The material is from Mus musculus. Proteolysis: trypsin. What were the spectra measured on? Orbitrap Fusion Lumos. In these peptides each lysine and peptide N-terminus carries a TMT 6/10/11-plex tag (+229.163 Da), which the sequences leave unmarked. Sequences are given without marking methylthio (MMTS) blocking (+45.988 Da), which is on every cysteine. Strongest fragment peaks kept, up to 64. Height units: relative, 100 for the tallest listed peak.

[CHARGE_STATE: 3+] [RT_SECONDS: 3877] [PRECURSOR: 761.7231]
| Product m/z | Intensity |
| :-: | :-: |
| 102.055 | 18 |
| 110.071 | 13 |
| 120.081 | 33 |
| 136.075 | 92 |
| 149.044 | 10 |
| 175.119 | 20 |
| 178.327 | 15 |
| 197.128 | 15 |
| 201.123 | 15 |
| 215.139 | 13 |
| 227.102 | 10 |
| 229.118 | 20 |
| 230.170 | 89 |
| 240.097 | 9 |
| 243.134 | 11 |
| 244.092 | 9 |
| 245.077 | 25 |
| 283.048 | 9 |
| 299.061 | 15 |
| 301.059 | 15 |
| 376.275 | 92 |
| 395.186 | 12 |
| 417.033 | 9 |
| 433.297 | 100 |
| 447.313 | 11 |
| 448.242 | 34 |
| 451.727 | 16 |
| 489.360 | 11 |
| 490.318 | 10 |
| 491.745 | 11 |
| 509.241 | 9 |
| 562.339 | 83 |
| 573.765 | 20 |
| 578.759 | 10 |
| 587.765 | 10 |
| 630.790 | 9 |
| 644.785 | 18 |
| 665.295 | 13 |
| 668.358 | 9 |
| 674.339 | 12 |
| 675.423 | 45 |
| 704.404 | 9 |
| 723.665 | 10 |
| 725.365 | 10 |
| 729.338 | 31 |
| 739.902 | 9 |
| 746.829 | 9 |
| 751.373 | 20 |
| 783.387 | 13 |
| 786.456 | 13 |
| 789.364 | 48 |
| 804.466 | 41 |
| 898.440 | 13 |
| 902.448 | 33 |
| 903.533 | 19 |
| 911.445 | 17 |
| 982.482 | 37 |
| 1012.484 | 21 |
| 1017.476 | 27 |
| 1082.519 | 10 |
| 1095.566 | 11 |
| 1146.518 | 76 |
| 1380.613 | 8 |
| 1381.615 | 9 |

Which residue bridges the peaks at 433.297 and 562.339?
Observed 129.042, residue mass 129.043, matched to glutamate (E).

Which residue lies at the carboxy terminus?
Lysine (K)

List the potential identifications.
1. AM[Oxidation]PEDIDEYAVEIEGK	confident, 99%

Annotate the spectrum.
102.055 [E immonium] | 136.075 [Y immonium] | 201.123 [int. DI-CO] | 215.139 [int. EI-CO] | 227.102 [int. PE] | 229.118 [int. DI] | 230.170 [cleaved tag] | 243.134 [int. EI] | 245.077 [int. ED] | 376.275 [y(1)] | 433.297 [y(2)] | 448.242 [b(2)] | 562.339 [y(3)] | 674.339 [b(4)] | 675.423 [y(4)] | 725.365 [b(5)-CH4SO] | 786.456 [y(5)-H2O] | 789.364 [b(5)] | 804.466 [y(5)] | 902.448 [b(6)] | 903.533 [y(6)] | 1017.476 [b(7)] | 1082.519 [b(8)-CH4SO] | 1146.518 [b(8)] | 1380.613 [b(10)] | 1381.615 [b(10) iso1]